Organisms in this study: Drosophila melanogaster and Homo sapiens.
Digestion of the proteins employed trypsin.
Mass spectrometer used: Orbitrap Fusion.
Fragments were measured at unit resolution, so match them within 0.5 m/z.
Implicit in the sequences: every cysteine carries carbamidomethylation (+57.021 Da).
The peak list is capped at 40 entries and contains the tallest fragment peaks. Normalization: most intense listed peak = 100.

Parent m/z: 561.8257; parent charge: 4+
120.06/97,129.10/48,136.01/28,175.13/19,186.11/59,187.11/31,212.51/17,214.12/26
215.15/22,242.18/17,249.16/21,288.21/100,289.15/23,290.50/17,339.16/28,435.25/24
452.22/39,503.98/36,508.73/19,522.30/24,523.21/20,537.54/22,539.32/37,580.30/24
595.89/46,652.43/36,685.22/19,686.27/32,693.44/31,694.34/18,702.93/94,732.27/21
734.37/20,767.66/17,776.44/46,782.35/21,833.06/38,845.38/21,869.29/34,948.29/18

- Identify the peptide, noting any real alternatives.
  - KLPIQLFTILAHHDITDLR (prob. 0.99)

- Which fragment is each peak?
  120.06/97 imm F,129.10/48 ?,136.01/28 ?,175.13/19 y1,186.11/59 ?,187.11/31 ?,212.51/17 ?,214.12/26 a2
215.15/22 ?,242.18/17 b2,249.16/21 ?,288.21/100 y2,289.15/23 ?,290.50/17 ?,339.16/28 b3,435.25/24 ?
452.22/39 b4,503.98/36 ?,508.73/19 ?,522.30/24 ?,523.21/20 ?,537.54/22 ?,539.32/37 y9 2+,580.30/24 b5
595.89/46 y10 2+,652.43/36 y11 2+,685.22/19 ?,686.27/32 ?,693.44/31 b6,694.34/18 b6 isotope,702.93/94 y12 2+,732.27/21 y6
734.37/20 ?,767.66/17 ?,776.44/46 y13 2+,782.35/21 ?,833.06/38 y14 2+,845.38/21 ?,869.29/34 y7,948.29/18 ?

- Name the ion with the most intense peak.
  The ion observed at m/z 288.21 is y2. It represents the last 2 residues (LR), charge 1+.

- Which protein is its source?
  Retrovirus-related Gag polyprotein from transposon 297 (gag, P20828, Drosophila melanogaster), residues 159 to 177.